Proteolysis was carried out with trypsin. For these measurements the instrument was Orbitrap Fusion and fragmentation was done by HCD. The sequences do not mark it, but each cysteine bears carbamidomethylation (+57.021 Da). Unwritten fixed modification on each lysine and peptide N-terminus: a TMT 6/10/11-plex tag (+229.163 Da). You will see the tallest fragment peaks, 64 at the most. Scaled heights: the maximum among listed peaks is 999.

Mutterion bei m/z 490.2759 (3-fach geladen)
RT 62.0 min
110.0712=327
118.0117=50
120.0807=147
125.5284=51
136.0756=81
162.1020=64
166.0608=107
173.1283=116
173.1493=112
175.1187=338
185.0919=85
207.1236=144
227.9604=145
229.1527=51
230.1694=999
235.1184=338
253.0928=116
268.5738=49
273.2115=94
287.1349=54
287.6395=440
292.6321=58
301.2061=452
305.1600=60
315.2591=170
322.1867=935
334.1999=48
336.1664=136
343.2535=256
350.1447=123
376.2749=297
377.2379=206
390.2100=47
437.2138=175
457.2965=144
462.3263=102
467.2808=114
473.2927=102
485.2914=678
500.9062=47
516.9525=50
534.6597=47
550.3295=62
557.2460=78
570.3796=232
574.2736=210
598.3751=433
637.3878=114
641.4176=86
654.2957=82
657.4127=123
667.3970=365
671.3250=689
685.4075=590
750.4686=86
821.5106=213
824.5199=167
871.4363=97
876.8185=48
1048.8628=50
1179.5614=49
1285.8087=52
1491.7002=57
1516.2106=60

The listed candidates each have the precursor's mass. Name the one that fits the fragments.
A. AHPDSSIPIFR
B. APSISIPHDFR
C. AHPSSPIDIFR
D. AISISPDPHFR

Option B, APSISIPHDFR.

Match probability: 0.99
Peak labels: {"230.1694": "tag ion", "322.1867": "y2", "671.3250": "y5", "485.2914": "b3", "685.4075": "b5", "301.2061": "b1", "287.6395": "y4++", "598.3751": "b4", "667.3970": "b5-H2O", "235.1184": "internal PH", "175.1187": "y1", "110.0712": "imm. H", "570.3796": "a4", "574.2736": "y4", "437.2138": "y3", "120.0807": "imm. F", "457.2965": "a3", "207.1236": "internal PH-CO", "336.1664": "y5++", "657.4127": "a5", "350.1447": "internal PHD", "253.0928": "internal HD", "467.2808": "b3-H2O", "871.4363": "y7", "273.2115": "a1", "185.0919": "internal PS", "654.2957": "y5-NH3", "557.2460": "y4-NH3", "305.1600": "y2-NH3", "390.2100": "y10+++"}